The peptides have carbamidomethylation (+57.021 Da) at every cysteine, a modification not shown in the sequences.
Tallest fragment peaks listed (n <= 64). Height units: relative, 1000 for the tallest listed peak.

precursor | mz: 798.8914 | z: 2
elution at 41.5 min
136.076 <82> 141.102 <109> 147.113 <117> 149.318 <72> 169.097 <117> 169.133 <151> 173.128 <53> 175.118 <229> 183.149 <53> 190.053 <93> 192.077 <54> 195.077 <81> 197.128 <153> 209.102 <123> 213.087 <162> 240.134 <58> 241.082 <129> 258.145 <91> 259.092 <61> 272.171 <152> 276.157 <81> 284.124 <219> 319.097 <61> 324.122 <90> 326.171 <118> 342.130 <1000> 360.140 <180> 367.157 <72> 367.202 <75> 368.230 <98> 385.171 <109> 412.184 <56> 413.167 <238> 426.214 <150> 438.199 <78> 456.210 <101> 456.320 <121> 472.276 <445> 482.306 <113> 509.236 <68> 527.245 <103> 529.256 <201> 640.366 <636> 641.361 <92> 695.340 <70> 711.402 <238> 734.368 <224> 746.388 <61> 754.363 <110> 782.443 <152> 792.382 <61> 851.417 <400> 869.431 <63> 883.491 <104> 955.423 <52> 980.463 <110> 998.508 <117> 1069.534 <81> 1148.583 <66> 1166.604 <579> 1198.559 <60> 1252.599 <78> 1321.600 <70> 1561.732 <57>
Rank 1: (ac)-SETAPADTAAPAPVEK (99%)
Modifications: acetylation on the N-terminus
Calculated mass: 1595.7679 Da
Share of listed intensity explained: 61%
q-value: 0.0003
Species: Zalophus californianus
Observed mass: 1595.768 Da
Order not shown by the fragments: P5-A6, P11-A12, P13-V14
Assignments: 141.102 is internal-AP-CO; 147.113 is y1; 169.097 is internal-AP; 169.133 is internal-PV-CO; 197.128 is internal-PV; 240.134 is internal-APA; 241.082 is b2-H2O; 258.145 is y2-H2O; 259.092 is b2; 276.157 is y2; 284.124 is internal-PAD; 326.171 is internal-PVE; 342.130 is b3-H2O; 360.140 is b3; 385.171 is internal-PADT; 413.167 is b4-H2O; 456.210 is internal-PADTA; 472.276 is y4; 527.245 is internal-PADTAA; 640.366 is y6; 711.402 is y7; 734.368 is y15^2; 782.443 is y8; 883.491 is y9; 998.508 is y10; 1148.583 is y12-H2O; 1166.604 is y12

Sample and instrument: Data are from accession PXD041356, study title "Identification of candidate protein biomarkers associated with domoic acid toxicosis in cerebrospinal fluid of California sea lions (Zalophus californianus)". The analysed material came from Zalophus californianus. Recorded for this sample: material: cerebrospinal fluid; setting: stranded animals in rehabilitation, collected post-mortem. Cleavage enzyme: trypsin. MS/MS acquired on Orbitrap Fusion Lumos.